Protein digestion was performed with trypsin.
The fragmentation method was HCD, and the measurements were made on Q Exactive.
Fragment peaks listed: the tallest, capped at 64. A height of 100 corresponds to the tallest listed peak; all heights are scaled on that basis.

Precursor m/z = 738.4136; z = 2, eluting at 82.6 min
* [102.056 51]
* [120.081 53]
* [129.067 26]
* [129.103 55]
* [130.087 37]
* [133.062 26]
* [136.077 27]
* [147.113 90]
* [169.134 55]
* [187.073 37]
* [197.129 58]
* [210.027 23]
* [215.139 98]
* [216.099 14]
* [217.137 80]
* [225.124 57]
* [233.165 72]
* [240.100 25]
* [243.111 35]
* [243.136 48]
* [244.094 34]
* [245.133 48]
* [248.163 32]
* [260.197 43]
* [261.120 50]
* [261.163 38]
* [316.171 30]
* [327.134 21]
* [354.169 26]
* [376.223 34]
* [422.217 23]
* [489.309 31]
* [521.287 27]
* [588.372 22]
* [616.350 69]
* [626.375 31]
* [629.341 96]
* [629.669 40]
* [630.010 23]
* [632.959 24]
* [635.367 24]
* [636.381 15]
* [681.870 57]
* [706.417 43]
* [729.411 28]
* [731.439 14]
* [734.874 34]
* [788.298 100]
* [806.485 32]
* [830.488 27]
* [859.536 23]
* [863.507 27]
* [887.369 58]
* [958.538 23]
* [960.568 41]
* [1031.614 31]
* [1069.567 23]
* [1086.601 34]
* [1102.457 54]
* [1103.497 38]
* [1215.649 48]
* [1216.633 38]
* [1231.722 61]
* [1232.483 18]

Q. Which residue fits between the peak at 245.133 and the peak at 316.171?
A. Measured gap 71.038 versus residue mass 71.037: a match to alanine (A).

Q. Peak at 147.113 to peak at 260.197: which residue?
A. gap=113.084; residue=leucine or isoleucine (L/I); residue mass=113.084

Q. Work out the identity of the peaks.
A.
y1 +K 147.11
y2 +I 260.20
y6 731.44
y7 +K 859.54
y8 +T 960.57
y9 +A 1031.61
y11++ +AE 616.35
y12++ +M 681.87
b2 +LM 245.13
b3 +A 316.17
b11 1216.63
y1-H2O 129.10
y1-NH3 130.09
a2 217.14
precursor-H2O++ 729.41
imm. E 102.06

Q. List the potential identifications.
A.
1. LMAEATKTEQLIK (confident)

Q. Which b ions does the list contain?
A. b2, b3 and b11.

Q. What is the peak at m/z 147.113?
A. For m/z 147.113, the assignment is y1: the last residue (K), charge 1+.

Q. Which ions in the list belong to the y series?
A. y1, y2, y6, y7, y8, y9, y11 and y12.

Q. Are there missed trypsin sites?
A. 1 altogether: after K7.